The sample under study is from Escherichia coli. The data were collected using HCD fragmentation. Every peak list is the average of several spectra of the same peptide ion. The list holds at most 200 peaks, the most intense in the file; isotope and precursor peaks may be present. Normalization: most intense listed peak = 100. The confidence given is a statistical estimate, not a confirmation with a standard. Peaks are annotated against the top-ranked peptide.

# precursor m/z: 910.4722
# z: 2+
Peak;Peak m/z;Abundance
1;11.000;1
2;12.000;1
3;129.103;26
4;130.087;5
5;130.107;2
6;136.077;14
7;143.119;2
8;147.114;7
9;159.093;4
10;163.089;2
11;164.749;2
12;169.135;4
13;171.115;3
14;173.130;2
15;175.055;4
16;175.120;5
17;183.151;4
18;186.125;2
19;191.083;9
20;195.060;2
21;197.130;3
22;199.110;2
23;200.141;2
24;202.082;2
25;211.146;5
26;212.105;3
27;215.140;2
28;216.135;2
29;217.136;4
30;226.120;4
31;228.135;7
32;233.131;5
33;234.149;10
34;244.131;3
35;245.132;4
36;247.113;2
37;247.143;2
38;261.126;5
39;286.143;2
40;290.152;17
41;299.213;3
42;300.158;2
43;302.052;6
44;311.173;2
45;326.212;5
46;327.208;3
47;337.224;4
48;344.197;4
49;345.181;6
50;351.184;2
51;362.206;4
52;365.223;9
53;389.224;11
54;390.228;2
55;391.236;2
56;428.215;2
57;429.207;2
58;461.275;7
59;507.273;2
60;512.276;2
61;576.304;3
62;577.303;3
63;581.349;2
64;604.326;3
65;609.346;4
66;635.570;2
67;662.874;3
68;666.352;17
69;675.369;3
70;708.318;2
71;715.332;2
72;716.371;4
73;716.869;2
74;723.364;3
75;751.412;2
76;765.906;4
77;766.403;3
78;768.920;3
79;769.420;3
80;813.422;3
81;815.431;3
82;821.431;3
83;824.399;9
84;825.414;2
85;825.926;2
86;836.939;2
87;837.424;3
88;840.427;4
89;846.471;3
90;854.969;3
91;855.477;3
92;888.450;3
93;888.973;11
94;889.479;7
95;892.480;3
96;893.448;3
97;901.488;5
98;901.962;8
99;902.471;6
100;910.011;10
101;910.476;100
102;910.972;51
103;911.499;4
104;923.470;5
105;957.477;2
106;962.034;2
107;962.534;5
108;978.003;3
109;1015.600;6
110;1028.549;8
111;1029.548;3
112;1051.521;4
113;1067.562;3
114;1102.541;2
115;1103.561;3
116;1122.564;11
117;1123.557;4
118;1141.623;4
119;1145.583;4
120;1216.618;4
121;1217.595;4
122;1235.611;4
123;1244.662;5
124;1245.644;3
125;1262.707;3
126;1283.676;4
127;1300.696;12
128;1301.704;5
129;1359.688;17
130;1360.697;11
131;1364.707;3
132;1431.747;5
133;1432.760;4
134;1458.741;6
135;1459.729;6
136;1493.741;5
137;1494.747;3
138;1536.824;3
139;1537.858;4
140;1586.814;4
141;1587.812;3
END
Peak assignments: y1-H2O at 129.10; y1-NH3 at 130.09; y1-H2O iso1 at 130.11; y1 at 147.11; a1 at 163.09; b1 at 191.08; y2-H2O at 216.14; y2 at 234.15; b2 at 290.15; y3-H2O at 344.20; y3-NH3 at 345.18; y3 at 362.21; b3 at 389.22; b3 iso1 at 390.23; y4 at 461.28; y5 at 576.30; y6 at 675.37; y13(2+) at 716.37; y13(2+) iso1 at 716.87; y14(2+) at 765.91; y14(2+) iso1 at 766.40; b7-NH3 at 813.42; y15(2+) at 815.43; b15(2+) at 837.42; precursor-H2O(2+) at 901.49; precursor-NH3(2+) at 901.96; precursor-NH3(2+) iso1 at 902.47; precursor(2+) at 910.48; precursor(2+) iso1 at 910.97; b10 at 1145.58; b11 at 1244.66; y12-NH3 at 1283.68; y12 at 1300.70; y12 iso1 at 1301.70; b12 at 1359.69; b12 iso1 at 1360.70; y13 at 1431.75; y13 iso1 at 1432.76; b13 at 1458.74; b13 iso1 at 1459.73; b14 at 1586.81; b14 iso1 at 1587.81
Sequence: (carb)-FVVMPGRDTVVDVQSK
Match confidence: very high, 99%
Runners-up: none in contention
Modifications: carbamylation on the N-terminus; Chemical formula: C79H130N22O25S; Calculated monoisotopic mass: 1818.9298 Da; Intensity explained: 52%; Bond coverage: 10 of 15